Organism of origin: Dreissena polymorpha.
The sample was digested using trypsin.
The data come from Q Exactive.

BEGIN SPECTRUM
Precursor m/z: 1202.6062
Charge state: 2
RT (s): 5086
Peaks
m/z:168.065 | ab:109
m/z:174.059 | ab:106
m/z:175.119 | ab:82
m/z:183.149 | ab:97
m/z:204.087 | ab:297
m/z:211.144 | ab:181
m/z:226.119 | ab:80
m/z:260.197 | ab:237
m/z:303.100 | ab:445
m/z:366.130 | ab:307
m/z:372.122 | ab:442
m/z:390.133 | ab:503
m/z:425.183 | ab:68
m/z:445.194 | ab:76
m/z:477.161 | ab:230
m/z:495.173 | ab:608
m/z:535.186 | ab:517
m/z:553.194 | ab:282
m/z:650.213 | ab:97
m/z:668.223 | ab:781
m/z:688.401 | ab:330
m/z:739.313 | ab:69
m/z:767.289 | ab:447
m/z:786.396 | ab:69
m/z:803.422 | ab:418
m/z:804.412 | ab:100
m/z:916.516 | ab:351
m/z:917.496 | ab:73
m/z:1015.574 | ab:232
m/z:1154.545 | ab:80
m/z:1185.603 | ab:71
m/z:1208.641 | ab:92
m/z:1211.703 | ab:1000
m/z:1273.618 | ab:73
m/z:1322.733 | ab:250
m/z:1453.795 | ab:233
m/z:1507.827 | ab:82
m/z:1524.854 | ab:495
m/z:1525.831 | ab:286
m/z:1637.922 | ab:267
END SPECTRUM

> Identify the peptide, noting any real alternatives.
[Acetyl]-MESYDVIANQPVVIDNGSGIIK - confident

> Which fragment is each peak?
  260.197 y2
  688.401 y7
  803.422 y8
  916.516 y9
  1015.574 y10
  1211.703 y12
  1453.795 y14
  1524.854 y15
  1637.922 y16
  174.059 b1
  303.100 b2
  390.133 b3
  553.194 b4
  668.223 b5
  767.289 b6
  786.396 y8-17
  1322.733 y13-17
  1507.827 y15-17
  917.496 y18-18^2+
  372.122 b3-18
  535.186 b4-18
  650.213 b5-18
  226.119 internal QP
  366.130 internal SYD
  495.173 internal ESYD

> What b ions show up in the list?
b1, b2, b3, b4, b5 and b6.

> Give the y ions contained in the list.
y2, y7, y8, y9, y10, y12, y14, y15 and y16.